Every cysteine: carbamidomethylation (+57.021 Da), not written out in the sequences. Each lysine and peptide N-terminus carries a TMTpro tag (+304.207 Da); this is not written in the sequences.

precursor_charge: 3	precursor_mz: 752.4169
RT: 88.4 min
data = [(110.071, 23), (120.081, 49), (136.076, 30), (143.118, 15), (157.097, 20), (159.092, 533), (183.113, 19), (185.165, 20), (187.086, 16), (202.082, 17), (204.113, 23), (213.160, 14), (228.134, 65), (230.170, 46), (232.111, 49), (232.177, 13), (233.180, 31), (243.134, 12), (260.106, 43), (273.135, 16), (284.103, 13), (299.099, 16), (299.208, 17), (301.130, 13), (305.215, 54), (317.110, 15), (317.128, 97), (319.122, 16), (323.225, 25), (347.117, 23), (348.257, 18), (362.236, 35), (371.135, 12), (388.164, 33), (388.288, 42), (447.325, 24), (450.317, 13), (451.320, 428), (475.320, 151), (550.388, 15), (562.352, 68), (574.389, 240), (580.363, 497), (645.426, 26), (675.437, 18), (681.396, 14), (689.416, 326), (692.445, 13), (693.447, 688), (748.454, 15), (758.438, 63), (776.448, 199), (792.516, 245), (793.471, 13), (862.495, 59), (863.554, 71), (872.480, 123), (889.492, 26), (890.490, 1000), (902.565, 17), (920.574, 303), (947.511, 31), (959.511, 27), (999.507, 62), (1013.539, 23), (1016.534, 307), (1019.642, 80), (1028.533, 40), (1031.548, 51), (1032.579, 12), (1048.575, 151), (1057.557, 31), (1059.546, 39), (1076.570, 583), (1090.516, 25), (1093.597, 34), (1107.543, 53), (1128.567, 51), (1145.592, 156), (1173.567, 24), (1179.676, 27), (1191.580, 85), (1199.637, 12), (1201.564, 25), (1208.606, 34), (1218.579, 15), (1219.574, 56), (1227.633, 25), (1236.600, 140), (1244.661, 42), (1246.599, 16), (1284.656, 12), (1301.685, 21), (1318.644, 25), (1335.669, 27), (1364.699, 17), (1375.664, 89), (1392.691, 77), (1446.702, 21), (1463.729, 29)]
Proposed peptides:
#1 GLVDSNWCVGAVLEK, probability 0.99
Modified residues: only the fixed ones | Chemical formula: C88[13C]14H165N21[15N]4O29S | Theoretical neutral mass: 2254.2277 Da | Explained intensity: 81% | Backbone bonds with an ion: 14 of 14 | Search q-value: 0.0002 | Observed mass: 2254.229 Da | Order not shown by the fragments: none
Annotated peaks: int. VG (157.097), W immonium (159.092), int. LV-28 (185.165), int. SN (202.082), int. LV (213.160), int. VGA (228.134), int. CV-28 (232.111), int. LE (243.134), int. CV (260.106), int. NW-28 (273.135), int. DSN-18 (299.099), int. NW (301.130), intact tag (305.215), int. DSN (317.110), int. CVG (317.128), int. WC-28 (319.122), int. WC (347.117), b1 (362.236), int. SNW (388.164), a2 (447.325), y1 (451.320), b2 (475.320), y2-18 (562.352), b3 (574.389), y2 (580.363), y3-18 (675.437), b4 (689.416), y3 (693.447), a5 (748.454), b5-18 (758.438), b5 (776.448), y4 (792.516), a6 (862.495), y5 (863.554), b6-18 (872.480), b6 (890.490), y6-18 (902.565), y6 (920.574), y14(2+) (947.511), y7 (1019.642), a7 (1048.575), b7-17 (1059.546), b7 (1076.570), y8 (1179.676), a8 (1208.606), b8-18 (1218.579), b8-17 (1219.574), b8 (1236.600), b9-17 (1318.644), b9 (1335.669), a10 (1364.699), b10-17 (1375.664), b10 (1392.691), b11-17 (1446.702), b11 (1463.729)

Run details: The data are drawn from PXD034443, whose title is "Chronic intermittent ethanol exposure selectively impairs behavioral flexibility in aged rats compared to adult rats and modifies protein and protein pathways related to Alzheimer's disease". The sample was taken from Rattus norvegicus. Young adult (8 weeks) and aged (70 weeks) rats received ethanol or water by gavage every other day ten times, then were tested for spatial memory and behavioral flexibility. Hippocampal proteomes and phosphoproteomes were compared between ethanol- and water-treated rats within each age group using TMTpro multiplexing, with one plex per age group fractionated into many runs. Sample details: material: hippocampus; time: aged (70 weeks old at start); tmt mix: ethanol gavage and water gavage rats; fraction: 8. Proteolysis was carried out with trypsin. Source instrument: Q Exactive HF.